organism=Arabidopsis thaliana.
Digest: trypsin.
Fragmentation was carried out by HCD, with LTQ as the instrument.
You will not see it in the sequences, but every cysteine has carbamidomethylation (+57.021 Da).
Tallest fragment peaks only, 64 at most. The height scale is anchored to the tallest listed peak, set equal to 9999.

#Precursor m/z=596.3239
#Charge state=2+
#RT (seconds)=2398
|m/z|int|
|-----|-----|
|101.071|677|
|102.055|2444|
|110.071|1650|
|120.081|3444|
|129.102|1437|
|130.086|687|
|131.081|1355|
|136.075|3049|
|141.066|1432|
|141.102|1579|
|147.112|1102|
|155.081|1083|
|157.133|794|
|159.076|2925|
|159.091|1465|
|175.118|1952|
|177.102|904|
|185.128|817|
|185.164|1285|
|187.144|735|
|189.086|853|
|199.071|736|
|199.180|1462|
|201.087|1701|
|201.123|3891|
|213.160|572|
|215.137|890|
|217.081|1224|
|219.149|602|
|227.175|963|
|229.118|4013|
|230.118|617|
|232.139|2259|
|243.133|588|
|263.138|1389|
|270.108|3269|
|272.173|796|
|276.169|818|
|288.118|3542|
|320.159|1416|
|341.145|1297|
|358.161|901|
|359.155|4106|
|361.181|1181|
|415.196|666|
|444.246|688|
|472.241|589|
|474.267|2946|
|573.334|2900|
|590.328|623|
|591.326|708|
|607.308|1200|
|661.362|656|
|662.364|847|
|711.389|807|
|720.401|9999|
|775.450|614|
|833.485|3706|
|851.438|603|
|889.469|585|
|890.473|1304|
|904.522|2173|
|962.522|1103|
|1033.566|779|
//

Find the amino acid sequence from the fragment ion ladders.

The precursor is at m/z 596.3239, its charge is 2+, and its neutral mass is 1190.633 Da.

y ladder from the C-terminus, baseline water + proton = 19.018:
y1 175.118: +156.100 = R
y2 232.139: +57.021 = G
y3 361.181: +129.042 = E
y4 474.267: +113.086 = L/I
y5 573.334: +99.067 = V
y6 720.401: +147.067 = F
y7 833.485: +113.084 = L/I
y8 904.522: +71.037 = A
y9 1033.566: +129.044 = E
Whole peptide (MH+) minus the last y ion: 158.07 = a gap consistent with A + S, or G + T

b series, N-terminal residue first, counted from a proton (1.007):
b2 159.076: +158.069 = a gap consistent with A + S, or G + T
b3 288.118: +129.042 = E
b4 359.155: +71.037 = A
b5 472.241: +113.086 = L/I

From these steps alone: [158.069]EALFVLEGR. Mass does not tell L from I, so L stands for either.

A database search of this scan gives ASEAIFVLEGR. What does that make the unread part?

The gap of 158.069 is AS, calculated 158.069.
Total: 1190.630 Da calculated, 1190.633 Da from the precursor.

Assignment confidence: 0.99
Assignments:
102.055 → Imm-E
120.081 → Imm-F
131.081 → a2
141.066 → b2-18
157.133 → AI-28 internal
159.076 → b2
175.118 → y1
185.128 → AI internal
185.164 → VL-28 internal
189.086 → SE-28 internal
199.071 → SE-18 internal
201.087 → EA internal
213.160 → VL internal
215.137 → LE-28 internal
217.081 → SE internal
232.139 → y2
243.133 → LE internal
270.108 → b3-18
288.118 → b3
341.145 → b4-18
359.155 → b4
361.181 → y3
444.246 → a5
472.241 → b5
474.267 → y4
573.334 → y5
720.401 → y6
833.485 → y7
904.522 → y8
1033.566 → y9